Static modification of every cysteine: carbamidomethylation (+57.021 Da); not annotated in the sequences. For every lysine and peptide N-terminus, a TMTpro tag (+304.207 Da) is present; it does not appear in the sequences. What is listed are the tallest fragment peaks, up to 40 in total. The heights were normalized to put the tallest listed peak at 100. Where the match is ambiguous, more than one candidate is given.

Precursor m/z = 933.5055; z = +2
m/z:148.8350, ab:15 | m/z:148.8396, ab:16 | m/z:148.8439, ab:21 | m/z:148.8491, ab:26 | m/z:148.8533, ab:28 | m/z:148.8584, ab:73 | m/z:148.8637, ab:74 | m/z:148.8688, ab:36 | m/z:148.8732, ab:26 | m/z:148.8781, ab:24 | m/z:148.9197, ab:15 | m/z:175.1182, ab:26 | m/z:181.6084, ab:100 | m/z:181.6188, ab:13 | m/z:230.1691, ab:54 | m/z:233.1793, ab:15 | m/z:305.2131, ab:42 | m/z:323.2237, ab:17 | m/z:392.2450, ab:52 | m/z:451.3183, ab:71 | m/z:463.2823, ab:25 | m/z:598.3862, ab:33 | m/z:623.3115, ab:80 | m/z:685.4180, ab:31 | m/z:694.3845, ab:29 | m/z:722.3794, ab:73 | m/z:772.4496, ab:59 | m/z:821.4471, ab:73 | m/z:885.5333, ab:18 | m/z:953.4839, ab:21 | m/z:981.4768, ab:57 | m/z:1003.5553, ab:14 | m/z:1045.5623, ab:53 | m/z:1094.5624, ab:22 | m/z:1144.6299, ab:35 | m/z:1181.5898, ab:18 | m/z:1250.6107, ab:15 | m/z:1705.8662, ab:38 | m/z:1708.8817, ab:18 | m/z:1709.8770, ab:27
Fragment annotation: 305.2131 (whole tag), 392.2450 (b(1)), 451.3183 (y(1)), 463.2823 (b(2)), 598.3862 (y(2)), 623.3115 (b(3)), 685.4180 (y(3)), 694.3845 (a(4)), 722.3794 (b(4)), 772.4496 (y(4)), 821.4471 (b(5)), 885.5333 (y(5)), 953.4839 (a(6)), 981.4768 (b(6)), 1045.5623 (y(6)), 1094.5624 (b(7)), 1144.6299 (y(7)), 1181.5898 (b(8)), 1250.6107 (b(9)-H2O)
Peptide: SACVVCLSSFK
Estimated confidence: 99%
Modified residues: only the fixed ones | Calculated monoisotopic mass: 1865.0036 Da | Explained intensity: 54% | Bond coverage: 10 of 10 | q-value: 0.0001 | Source protein: Mitochondrial ubiquitin ligase activator of NFKB 1 (MUL1, Q969V5) | Order taken from the database: none

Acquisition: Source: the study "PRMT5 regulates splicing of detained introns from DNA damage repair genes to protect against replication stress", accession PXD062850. Sample source (organism): Homo sapiens. Experimental condition: material: Merkel cell carcinoma cells. The digesting enzyme was trypsin. Spectra from Orbitrap Eclipse, fragmentation method HCD.